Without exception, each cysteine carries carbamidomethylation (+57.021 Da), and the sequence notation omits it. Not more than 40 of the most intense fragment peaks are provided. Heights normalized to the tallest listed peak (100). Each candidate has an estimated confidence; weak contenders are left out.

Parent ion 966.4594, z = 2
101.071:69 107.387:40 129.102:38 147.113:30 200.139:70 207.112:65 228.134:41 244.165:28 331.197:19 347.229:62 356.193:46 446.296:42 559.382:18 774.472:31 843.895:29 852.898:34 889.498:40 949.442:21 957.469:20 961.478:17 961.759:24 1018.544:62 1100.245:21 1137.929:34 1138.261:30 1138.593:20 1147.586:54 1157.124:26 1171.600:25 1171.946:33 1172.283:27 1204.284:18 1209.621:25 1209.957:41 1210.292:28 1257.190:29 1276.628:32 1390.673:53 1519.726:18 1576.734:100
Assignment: NLQGENEEEDSGAIVTVK, probability 0.99
Mods: none
Molecular formula: C79H130N22O34
Theoretical neutral mass: 1930.9120 Da
Explained intensity: 60%
Bond coverage: 13 of 17
Observed mass: 1930.904 Da
Stretches of unproven order: N1-L2, S11-A13, T16-V17
Fragment assignments:
ion	m/z
y15	1576.73
a2	200.14
Imm-Q	101.07
y10	1018.54
y3	347.23
y11	1147.59
y13	1390.67
b3	356.19
y4	446.30
b2	228.13
y9	889.50
y1-H2O	129.10
y16^2	852.90
y12	1276.63
y8	774.47
y1	147.11
y16-H2O^2	843.90
y5	559.38
y14	1519.73

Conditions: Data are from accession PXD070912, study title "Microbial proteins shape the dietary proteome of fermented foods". Sample conditions: material: tempeh; extract: SDS lysate, S-Trap tryptic peptides. The proteins were cleaved with trypsin. Precursors were fragmented using HCD; instrument: Orbitrap Exploris 480.